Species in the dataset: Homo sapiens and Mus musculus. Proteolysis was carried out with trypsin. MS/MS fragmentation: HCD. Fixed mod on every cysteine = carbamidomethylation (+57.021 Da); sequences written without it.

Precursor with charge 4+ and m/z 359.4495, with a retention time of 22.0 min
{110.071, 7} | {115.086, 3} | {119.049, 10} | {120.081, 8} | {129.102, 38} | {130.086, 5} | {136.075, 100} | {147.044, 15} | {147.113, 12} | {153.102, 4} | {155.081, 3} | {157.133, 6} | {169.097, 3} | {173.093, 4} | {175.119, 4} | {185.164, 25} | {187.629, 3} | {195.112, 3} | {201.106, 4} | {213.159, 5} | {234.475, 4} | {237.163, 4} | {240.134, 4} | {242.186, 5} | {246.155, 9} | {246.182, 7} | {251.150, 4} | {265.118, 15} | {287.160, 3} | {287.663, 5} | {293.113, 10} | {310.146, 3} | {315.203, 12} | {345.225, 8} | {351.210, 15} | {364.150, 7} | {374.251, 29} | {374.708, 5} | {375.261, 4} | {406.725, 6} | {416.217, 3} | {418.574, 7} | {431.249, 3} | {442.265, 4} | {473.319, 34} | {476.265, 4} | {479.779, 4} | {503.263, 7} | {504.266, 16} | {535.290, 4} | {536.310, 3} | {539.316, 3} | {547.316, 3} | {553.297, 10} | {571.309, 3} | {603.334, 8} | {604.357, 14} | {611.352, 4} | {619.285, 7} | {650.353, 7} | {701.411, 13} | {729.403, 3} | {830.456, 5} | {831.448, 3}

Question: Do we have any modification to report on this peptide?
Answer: None to report.

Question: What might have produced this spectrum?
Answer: YEALKEPMVARK
Certainty: firm, 99%

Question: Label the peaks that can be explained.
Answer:
136.075,imm Y
129.102,y1-H2O
473.319,y4
374.251,y3
351.210,y6(2+)
265.118,a2
604.357,y5
701.411,y6
147.113,y1
293.113,b2
364.150,b3
406.725,y7-H2O(2+)
130.086,y1-NH3
830.456,y7
242.186,internal LK
237.163,y4(2+)
479.779,y8(2+)
442.265,internal EALK
234.475,y6(3+)
187.629,y3(2+)
416.217,b7(2+)